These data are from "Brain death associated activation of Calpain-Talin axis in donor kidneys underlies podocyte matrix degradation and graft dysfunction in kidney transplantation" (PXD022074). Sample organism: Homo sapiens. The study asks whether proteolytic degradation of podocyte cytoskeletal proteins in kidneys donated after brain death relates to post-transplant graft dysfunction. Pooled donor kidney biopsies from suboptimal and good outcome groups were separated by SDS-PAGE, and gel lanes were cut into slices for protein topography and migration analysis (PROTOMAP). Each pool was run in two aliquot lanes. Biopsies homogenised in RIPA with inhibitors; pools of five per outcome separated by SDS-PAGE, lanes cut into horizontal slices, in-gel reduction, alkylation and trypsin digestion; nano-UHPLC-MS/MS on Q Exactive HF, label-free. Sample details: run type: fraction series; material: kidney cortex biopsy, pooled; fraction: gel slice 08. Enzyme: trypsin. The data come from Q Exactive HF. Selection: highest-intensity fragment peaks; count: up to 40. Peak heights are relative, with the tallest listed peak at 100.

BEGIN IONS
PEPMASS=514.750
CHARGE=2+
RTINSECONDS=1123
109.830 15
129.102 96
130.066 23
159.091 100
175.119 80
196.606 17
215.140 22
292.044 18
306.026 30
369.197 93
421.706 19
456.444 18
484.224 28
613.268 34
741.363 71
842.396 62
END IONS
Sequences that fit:
- WTKEDGHR: 99%
Mods: none; Molecular formula: C44H65N15O14; Calculated mass: 1027.4835 Da; Matched intensity: 67%; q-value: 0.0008; From protein: Alpha-adducin (ADD1, P35611)
Peaks accounted for:
175.119: y1
369.197: y3
484.224: y4
613.268: y5
741.363: y6
842.396: y7
421.706: y7++
159.091: Imm-W